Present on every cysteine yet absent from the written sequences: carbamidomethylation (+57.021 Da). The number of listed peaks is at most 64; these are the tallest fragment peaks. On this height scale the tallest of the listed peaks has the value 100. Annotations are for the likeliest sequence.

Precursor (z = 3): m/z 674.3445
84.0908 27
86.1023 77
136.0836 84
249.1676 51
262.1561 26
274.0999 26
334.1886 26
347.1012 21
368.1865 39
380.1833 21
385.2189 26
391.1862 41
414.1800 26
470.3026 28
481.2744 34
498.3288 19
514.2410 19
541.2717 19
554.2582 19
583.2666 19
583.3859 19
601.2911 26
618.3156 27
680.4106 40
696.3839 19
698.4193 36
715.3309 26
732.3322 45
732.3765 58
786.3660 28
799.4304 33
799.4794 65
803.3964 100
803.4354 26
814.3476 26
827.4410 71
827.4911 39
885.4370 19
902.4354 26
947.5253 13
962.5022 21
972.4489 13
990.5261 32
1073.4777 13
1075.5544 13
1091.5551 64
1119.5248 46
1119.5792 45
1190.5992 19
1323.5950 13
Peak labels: 262.1561 (y2 +SR) | 391.1862 (y3 +E) | 618.3156 (y5 +NL) | 732.3765 (y6 +N) | 803.3964 (y7 +A) | 902.4354 (y8 +V) | 1323.5950 (y11 +EYE) | 385.2189 (b3 +VRE) | 698.4193 (b6 +IIS) | 827.4410 (b7 +E) | 990.5261 (b8 +Y) | 1119.5792 (b9 +E) | 601.2911 (y5-17) | 715.3309 (y6-17) | 786.3660 (y7-17) | 885.4370 (y8-17) | 368.1865 (b3-17) | 481.2744 (b4-17) | 680.4106 (b6-18) | 1091.5551 (a9)
Proposed sequence: VREIISEYEVANNLESR (confidence 0.99)
Modifications: none
Chemical formula: C86H141N25O31
Calculated mass: 2020.0225 Da
Precursor mass error: -5.4 ppm
Backbone bonds with an ion: 10 of 16
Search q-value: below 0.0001
From protein: ATP-dependent zinc metalloprotease FtsH (ftsH, P71408)
Residues: 607-623
Taxon: Helicobacter pylori
Residues whose order the peaks leave open: V1-E3, I4-S6, N13-L14, S16-R17

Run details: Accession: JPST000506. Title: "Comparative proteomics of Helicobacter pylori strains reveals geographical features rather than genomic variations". The sample: organism: Helicobacter pylori. Proteolysis was carried out with trypsin.